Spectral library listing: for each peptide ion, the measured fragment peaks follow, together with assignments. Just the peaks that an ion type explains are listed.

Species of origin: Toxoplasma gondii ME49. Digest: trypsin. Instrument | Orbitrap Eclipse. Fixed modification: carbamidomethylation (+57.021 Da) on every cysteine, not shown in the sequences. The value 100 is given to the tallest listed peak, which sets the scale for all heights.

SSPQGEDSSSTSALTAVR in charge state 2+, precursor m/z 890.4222
mz: 101.071; abundance: 1; label: imm. Q
mz: 158.092; abundance: 2; label: y1-17
mz: 175.072; abundance: 2; label: b2
mz: 175.119; abundance: 13; label: y1
mz: 198.124; abundance: 6; label: int. PQ-28
mz: 226.119; abundance: 45; label: int. PQ
mz: 257.160; abundance: 2; label: y2-17
mz: 274.187; abundance: 4; label: y2
mz: 283.140; abundance: 8; label: int. PQG
mz: 345.225; abundance: 7; label: y3
mz: 400.182; abundance: 2; label: b4
mz: 412.183; abundance: 11; label: int. PQGE
mz: 446.273; abundance: 13; label: y4
mz: 527.212; abundance: 15; label: int. PQGED
mz: 559.357; abundance: 9; label: y5
mz: 586.246; abundance: 2; label: b6
mz: 630.396; abundance: 8; label: y6
mz: 717.427; abundance: 14; label: y7
mz: 745.858; abundance: 7; label: y15-18^2
mz: 794.391; abundance: 7; label: y16-18^2
mz: 794.878; abundance: 20; label: y16-17^2
mz: 803.392; abundance: 60; label: y16^2
mz: 818.473; abundance: 16; label: y8
mz: 846.909; abundance: 3; label: y17^2
mz: 905.507; abundance: 26; label: y9
mz: 974.526; abundance: 2; label: y10-18
mz: 992.539; abundance: 29; label: y10
mz: 1061.568; abundance: 4; label: y11-18
mz: 1079.571; abundance: 54; label: y11
mz: 1176.589; abundance: 5; label: y12-18
mz: 1194.599; abundance: 49; label: y12
mz: 1323.643; abundance: 19; label: y13
mz: 1362.659; abundance: 10; label: y14-18
mz: 1380.664; abundance: 100; label: y14
mz: 1491.693; abundance: 13; label: y15-17
mz: 1508.719; abundance: 11; label: y15
How sure: 0.99

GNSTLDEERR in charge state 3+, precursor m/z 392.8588
mz: 84.044; abundance: 5; label: imm. E-18
mz: 86.096; abundance: 17; label: imm. L/I
mz: 102.055; abundance: 3; label: imm. E
mz: 112.086; abundance: 11; label: imm. R-17
mz: 144.076; abundance: 4; label: a2
mz: 155.045; abundance: 25; label: b2-17
mz: 161.092; abundance: 9; label: int. ST-28
mz: 166.113; abundance: 24; label: y2^2
mz: 171.076; abundance: 5; label: int. ST-18
mz: 172.071; abundance: 20; label: b2
mz: 175.119; abundance: 36; label: y1
mz: 189.086; abundance: 3; label: int. ST
mz: 230.635; abundance: 24; label: y3^2
mz: 242.076; abundance: 7; label: b3-17
mz: 286.151; abundance: 10; label: y4-18^2
mz: 286.647; abundance: 5; label: y4-17^2
mz: 295.157; abundance: 68; label: y4^2
mz: 331.221; abundance: 13; label: y2
mz: 352.671; abundance: 45; label: y5^2
mz: 409.213; abundance: 100; label: y6^2
mz: 443.238; abundance: 6; label: y3-17
mz: 450.731; abundance: 6; label: y7-18^2
mz: 459.736; abundance: 39; label: y7^2
mz: 494.246; abundance: 6; label: y8-18^2
mz: 503.253; abundance: 75; label: y8^2
mz: 551.760; abundance: 9; label: y9-17^2
mz: 572.284; abundance: 12; label: y4-17
mz: 687.306; abundance: 36; label: y5-17
mz: 704.339; abundance: 6; label: y5
mz: 800.389; abundance: 11; label: y6-17
How sure: 0.99

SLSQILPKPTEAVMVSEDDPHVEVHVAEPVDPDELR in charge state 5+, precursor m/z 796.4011
mz: 110.071; abundance: 13; label: imm. H
mz: 173.128; abundance: 58; label: a2
mz: 175.119; abundance: 8; label: y1
mz: 201.123; abundance: 31; label: b2
mz: 203.121; abundance: 16; label: int. VM-28
mz: 215.102; abundance: 8; label: int. VD
mz: 216.098; abundance: 29; label: int. SQ
mz: 226.155; abundance: 16; label: int. PK
mz: 231.116; abundance: 10; label: int. VM
mz: 242.149; abundance: 9; label: int. QI
mz: 288.201; abundance: 9; label: y2
mz: 329.181; abundance: 14; label: int. LSQ
mz: 399.188; abundance: 8; label: b4-17
mz: 416.216; abundance: 8; label: b4
mz: 470.741; abundance: 18; label: y8^2
mz: 511.290; abundance: 10; label: b5-18
mz: 529.305; abundance: 15; label: b5
mz: 624.339; abundance: 21; label: int. PKPTEA
mz: 629.327; abundance: 100; label: y5
mz: 642.379; abundance: 8; label: b6
mz: 744.353; abundance: 16; label: y6
mz: 828.407; abundance: 18; label: y22^3
mz: 920.969; abundance: 10; label: y16^2
mz: 940.476; abundance: 88; label: y8
mz: 969.492; abundance: 49; label: y17^2
mz: 1037.824; abundance: 12; label: y28^3
mz: 1069.519; abundance: 32; label: y9
mz: 1084.524; abundance: 15; label: y19^2
mz: 1140.558; abundance: 57; label: y10
mz: 1149.581; abundance: 23; label: b32^3
mz: 1192.560; abundance: 52; label: y21^2
mz: 1239.632; abundance: 13; label: y11
mz: 1242.088; abundance: 17; label: y22^2
mz: 1265.717; abundance: 19; label: b12
mz: 1307.631; abundance: 23; label: y23^2
How sure: 0.98

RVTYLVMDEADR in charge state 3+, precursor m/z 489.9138
mz: 102.055; abundance: 2; label: imm. E
mz: 104.053; abundance: 13; label: imm. M
mz: 112.087; abundance: 2; label: imm. R-17
mz: 120.081; abundance: 13; label: b2-17^2
mz: 136.076; abundance: 10; label: imm. Y
mz: 158.092; abundance: 4; label: y1-17
mz: 173.129; abundance: 3; label: int. VT-28
mz: 175.119; abundance: 29; label: y1
mz: 201.124; abundance: 4; label: int. VT
mz: 217.082; abundance: 3; label: int. DE-28
mz: 219.080; abundance: 2; label: int. MD-28
mz: 245.077; abundance: 6; label: int. DE
mz: 247.075; abundance: 5; label: int. MD
mz: 273.120; abundance: 5; label: y2-17
mz: 290.147; abundance: 3; label: y2
mz: 344.156; abundance: 4; label: y3-17
mz: 357.225; abundance: 4; label: b3
mz: 361.184; abundance: 15; label: y3
mz: 376.117; abundance: 2; label: int. MDE
mz: 472.217; abundance: 6; label: y4-18
mz: 492.293; abundance: 13; label: a4
mz: 520.289; abundance: 50; label: b4
mz: 587.241; abundance: 2; label: y5-18
mz: 588.227; abundance: 2; label: y5-17
mz: 605.253; abundance: 67; label: y5
mz: 605.377; abundance: 38; label: a5
mz: 616.341; abundance: 2; label: b5-17
mz: 633.372; abundance: 100; label: b5
mz: 704.445; abundance: 28; label: a6
mz: 718.286; abundance: 2; label: y6-18
mz: 732.440; abundance: 49; label: b6
mz: 736.292; abundance: 72; label: y6
mz: 835.360; abundance: 14; label: y7
mz: 863.476; abundance: 3; label: b7
mz: 978.509; abundance: 3; label: b8
How sure: 0.99

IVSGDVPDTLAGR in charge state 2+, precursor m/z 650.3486
mz: 169.096; abundance: 2; label: int. VS-18
mz: 175.119; abundance: 4; label: y1
mz: 185.164; abundance: 48; label: a2
mz: 187.107; abundance: 11; label: int. VS
mz: 213.159; abundance: 22; label: b2
mz: 215.102; abundance: 3; label: int. DV
mz: 232.140; abundance: 2; label: y2
mz: 260.087; abundance: 13; label: int. SGD
mz: 300.190; abundance: 2; label: b3
mz: 303.176; abundance: 2; label: y3
mz: 314.134; abundance: 4; label: int. PDT
mz: 359.155; abundance: 8; label: int. VSGD
mz: 365.199; abundance: 4; label: y7^2
mz: 454.228; abundance: 3; label: b5-18
mz: 472.239; abundance: 7; label: b5
mz: 517.310; abundance: 15; label: y5
mz: 729.389; abundance: 75; label: y7
mz: 828.459; abundance: 25; label: y8
mz: 943.481; abundance: 7; label: y9
mz: 1000.503; abundance: 14; label: y10
mz: 1087.537; abundance: 100; label: y11
mz: 1186.606; abundance: 9; label: y12
How sure: 0.99

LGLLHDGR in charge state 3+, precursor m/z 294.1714
mz: 86.096; abundance: 100; label: imm. L/I
mz: 110.071; abundance: 41; label: imm. H
mz: 112.087; abundance: 3; label: imm. R-17
mz: 143.118; abundance: 26; label: a2
mz: 158.092; abundance: 6; label: y1-17
mz: 171.113; abundance: 4; label: b2
mz: 175.119; abundance: 12; label: y1
mz: 215.114; abundance: 3; label: y2-17
mz: 223.155; abundance: 4; label: int. LH-28
mz: 232.141; abundance: 43; label: y2
mz: 242.617; abundance: 24; label: y4^2
mz: 251.150; abundance: 7; label: int. LH
mz: 253.093; abundance: 10; label: int. HD
mz: 299.159; abundance: 2; label: y5^2
mz: 330.141; abundance: 2; label: y3-17
mz: 347.168; abundance: 20; label: y3
mz: 366.179; abundance: 2; label: int. LHD
mz: 467.199; abundance: 2; label: y4-17
mz: 484.226; abundance: 15; label: y4
mz: 597.310; abundance: 6; label: y5
How sure: 0.99